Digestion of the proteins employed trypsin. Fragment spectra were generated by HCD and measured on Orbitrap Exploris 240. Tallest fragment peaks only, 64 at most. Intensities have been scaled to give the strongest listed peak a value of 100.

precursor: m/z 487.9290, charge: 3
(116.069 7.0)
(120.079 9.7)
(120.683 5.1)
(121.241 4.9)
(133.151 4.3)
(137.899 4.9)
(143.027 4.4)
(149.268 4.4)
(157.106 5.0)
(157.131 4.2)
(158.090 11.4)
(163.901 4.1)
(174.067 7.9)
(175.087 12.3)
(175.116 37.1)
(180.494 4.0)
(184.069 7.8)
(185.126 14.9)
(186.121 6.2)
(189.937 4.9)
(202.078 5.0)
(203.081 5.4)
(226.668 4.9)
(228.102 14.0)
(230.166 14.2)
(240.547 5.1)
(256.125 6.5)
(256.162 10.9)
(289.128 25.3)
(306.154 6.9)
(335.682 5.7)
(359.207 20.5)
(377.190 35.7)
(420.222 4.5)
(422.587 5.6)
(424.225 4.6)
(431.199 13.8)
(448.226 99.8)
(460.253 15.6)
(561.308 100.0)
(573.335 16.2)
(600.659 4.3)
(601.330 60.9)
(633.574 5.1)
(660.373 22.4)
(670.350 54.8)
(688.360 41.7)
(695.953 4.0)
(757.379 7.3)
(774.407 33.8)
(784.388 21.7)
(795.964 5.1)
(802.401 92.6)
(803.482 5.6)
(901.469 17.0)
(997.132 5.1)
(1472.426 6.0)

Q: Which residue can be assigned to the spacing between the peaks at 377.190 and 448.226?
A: The gap amounts to 71.036; the matching residue is alanine (A) at residue mass 71.037.

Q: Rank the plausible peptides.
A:
1. [TMT6plex]-EELSNVLAAMR (confidence 99%)

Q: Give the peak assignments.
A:
157.106,y1-H2O
157.131,int. LA-CO
158.090,y1-NH3
175.087,int. AM-CO
175.116,y1
184.069,int. SN-H2O
185.126,int. LA
202.078,int. SN
203.081,int. AM
230.166,cleaved tag
256.162,int. LAA
289.128,y2-NH3
306.154,y2
359.207,b1
377.190,y3
431.199,y4-NH3
448.226,y4
460.253,a2
561.308,y5
573.335,a3
601.330,b3
660.373,y6
670.350,b4-H2O
688.360,b4
774.407,a5
784.388,b5-H2O
802.401,b5
901.469,b6

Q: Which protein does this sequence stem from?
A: Large ribosomal subunit protein eL36 (Rpl36, P47964), residues 88 to 98.

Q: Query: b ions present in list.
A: b1, b3, b4, b5 and b6.